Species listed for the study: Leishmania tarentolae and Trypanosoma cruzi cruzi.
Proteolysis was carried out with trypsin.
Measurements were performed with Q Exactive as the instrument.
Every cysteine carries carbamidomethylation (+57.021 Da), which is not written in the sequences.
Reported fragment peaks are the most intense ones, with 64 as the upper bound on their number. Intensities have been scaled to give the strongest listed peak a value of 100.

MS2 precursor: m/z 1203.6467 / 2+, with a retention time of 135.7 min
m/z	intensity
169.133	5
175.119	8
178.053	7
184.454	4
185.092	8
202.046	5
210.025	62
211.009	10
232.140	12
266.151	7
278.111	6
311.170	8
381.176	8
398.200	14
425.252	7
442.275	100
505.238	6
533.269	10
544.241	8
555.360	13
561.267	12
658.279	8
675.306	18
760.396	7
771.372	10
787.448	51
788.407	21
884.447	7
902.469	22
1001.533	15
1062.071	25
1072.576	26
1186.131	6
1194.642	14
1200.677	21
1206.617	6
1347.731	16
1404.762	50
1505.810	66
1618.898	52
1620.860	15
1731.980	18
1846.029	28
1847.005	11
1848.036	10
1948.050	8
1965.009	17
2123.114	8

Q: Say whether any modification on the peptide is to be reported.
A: No, none.

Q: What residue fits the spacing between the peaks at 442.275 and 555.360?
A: The two peaks differ by 113.085; this matches leucine or isoleucine (L/I), residue mass 113.084.

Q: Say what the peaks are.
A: {"175.119": "y1 +R", "232.140": "y2 +G", "442.275": "y4 +PI", "555.360": "y5 +I", "787.448": "y7 +TM", "902.469": "y8 +D", "1001.533": "y9 +V", "1072.576": "y10 +A", "1200.677": "y11 +K", "1347.731": "y12 +F", "1404.762": "y13 +G", "1505.810": "y14 +T", "1618.898": "y15 +L", "1731.980": "y16 +L", "1846.029": "y17 +N", "2123.114": "y19 +NY", "1062.071": "y19^2", "185.092": "b2 +SP", "398.200": "b4 +VN", "561.267": "b5 +Y", "675.306": "b6 +N", "1206.617": "b11", "1965.009": "b18", "425.252": "y4-NH3", "266.151": "b3-H2O", "381.176": "b4-NH3", "544.241": "b5-NH3", "658.279": "b6-NH3", "771.372": "b7-NH3", "884.447": "b8-NH3", "533.269": "a5", "1194.642": "p-H2O^2", "278.111": "int. NY", "311.170": "int. PVN", "505.238": "int. NYNL"}

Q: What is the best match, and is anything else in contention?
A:
1. SPVNYNLLTGFKAVDTMIPIGR, probability 99%